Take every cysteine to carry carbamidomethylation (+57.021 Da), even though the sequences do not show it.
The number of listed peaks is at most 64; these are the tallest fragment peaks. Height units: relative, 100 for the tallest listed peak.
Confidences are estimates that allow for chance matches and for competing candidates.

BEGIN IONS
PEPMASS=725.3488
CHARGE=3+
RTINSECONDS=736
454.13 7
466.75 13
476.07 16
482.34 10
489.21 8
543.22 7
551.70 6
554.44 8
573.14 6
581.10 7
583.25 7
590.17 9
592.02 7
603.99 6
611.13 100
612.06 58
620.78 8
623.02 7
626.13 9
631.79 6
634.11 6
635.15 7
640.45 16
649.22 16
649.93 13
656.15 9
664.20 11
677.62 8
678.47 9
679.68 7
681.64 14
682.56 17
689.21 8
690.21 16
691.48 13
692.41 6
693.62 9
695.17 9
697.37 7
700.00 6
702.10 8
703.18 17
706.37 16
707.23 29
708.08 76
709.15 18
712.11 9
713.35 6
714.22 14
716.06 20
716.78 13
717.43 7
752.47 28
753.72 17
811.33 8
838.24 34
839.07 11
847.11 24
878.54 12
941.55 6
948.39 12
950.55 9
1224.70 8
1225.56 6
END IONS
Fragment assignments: 476.07: y10++ | 482.34: b4+ | 554.44: y6+ | 583.25: y12++ | 649.22: y13++ | 712.11: b13++ | 752.47: y8+ | 847.11: y17++ | 878.54: b8+ | 950.55: y10+ | 1224.70: b11+ | 1225.56: b11+ isotope
Interpretation: NFGYPLGEMSQPTPTPAPGGR, probability 90%
Mods: none
Calculated monoisotopic mass: 2173.0262 Da
Error: -0.8 ppm
Intensity explained: 17%
Bond coverage: 6 of 20
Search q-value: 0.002
From protein: TGF-beta-activated kinase 1 and MAP3K7-binding protein 1 (Tab1, Q8CF89)
Protein's organism: Mus musculus
Observed mass: 2173.025 Da
Order taken from the database: N1-Y4, P5-E8, S10-Q11, P12-T13, P14-T15, P16-R21

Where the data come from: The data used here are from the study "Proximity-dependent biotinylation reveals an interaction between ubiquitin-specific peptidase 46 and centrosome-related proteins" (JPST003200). Material from Mus musculus was analysed. Recorded for this sample: strain: Neuro2a; material: cells; treatment: biotin; extract: streptavidin pull-down, SDS-PAGE gel slice, in-gel trypsin digest; method: nanoLC C18, LTQ-Orbitrap Velos Pro, data-dependent CID. Proteolysis: trypsin. Fragment m/z values are accurate only to about 0.5.